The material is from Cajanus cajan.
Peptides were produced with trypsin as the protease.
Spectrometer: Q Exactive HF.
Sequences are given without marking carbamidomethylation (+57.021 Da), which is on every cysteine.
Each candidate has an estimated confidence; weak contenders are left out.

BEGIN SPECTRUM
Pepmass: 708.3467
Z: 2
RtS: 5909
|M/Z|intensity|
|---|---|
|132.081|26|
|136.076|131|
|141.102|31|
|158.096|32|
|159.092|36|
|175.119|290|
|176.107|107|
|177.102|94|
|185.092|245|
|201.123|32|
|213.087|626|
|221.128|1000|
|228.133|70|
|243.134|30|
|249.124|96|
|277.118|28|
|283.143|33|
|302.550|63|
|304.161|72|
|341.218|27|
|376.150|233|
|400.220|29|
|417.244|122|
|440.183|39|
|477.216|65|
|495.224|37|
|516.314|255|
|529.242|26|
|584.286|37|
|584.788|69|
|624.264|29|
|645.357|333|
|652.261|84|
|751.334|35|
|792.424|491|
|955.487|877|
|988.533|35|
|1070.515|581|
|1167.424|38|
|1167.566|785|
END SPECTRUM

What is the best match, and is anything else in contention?
TFPDYFEVLER (prob. 99%)

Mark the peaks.
y1 at 175.12, y2 at 304.16, y3 at 417.24, y4 at 516.31, y5 at 645.36, y6 at 792.42, y7 at 955.49, y8 at 1070.52, y9 at 1167.57, y9 2+ at 584.29, b2 at 249.12, b5 at 624.26, y3-NH3 at 400.22, a2 at 221.13, PD-CO internal at 185.09, PD internal at 213.09, LE internal at 243.13, FE internal at 277.12, PDY internal at 376.15, YFE internal at 440.18, PDYFE internal at 652.26, PDYFEV internal at 751.33, Imm-Y at 136.08